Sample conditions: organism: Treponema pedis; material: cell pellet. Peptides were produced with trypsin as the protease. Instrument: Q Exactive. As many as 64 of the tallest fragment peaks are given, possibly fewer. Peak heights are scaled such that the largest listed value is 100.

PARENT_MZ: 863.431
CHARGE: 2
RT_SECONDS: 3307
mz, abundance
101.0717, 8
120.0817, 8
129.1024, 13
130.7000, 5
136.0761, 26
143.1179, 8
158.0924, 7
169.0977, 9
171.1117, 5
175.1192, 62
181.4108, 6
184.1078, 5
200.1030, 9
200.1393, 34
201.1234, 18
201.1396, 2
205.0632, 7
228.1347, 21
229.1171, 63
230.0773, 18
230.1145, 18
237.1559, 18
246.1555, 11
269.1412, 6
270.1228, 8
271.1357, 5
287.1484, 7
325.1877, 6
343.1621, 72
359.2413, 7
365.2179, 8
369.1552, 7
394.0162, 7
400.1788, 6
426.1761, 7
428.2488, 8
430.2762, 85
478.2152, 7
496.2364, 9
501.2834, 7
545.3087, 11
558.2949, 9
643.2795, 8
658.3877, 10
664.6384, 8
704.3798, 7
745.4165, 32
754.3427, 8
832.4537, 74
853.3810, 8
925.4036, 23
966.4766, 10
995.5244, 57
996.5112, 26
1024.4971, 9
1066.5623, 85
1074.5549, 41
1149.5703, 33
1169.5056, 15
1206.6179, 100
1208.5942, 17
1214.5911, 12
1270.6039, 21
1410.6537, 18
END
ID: IDNLGM[+15.9949]AYSSIDALAR
Estimated confidence: 99%
Formula: C73H120N20O26S
Share of listed intensity explained: 66%
Bond coverage: 13 of 15
Source protein: M18 family aminopeptidase (TPE_0818, S6A870)
Observed mass: 1724.847 Da
Peak assignments: 1206.6179 = y12-CH4SO; 1066.5623 = y10; 430.2762 = y4; 832.4537 = y8; 343.1621 = b3; 229.1171 = b2; 175.1192 = y1; 995.5244 = y9; 200.1393 = internal-NL-CO; 745.4165 = y7; 136.0761 = imm(Y); 228.1347 = internal-NL; 1270.6039 = y12; 201.1234 = a2; 230.0773 = internal-DN; 246.1555 = y2; 545.3087 = y5; 658.3877 = y6; 496.2364 = b5-NH3; 643.2795 = b6-NH3; 143.1179 = internal-LG-CO; 158.0924 = y1-NH3; 205.0632 = internal-GM[+15.9949]; 359.2413 = y3; 171.1117 = internal-LG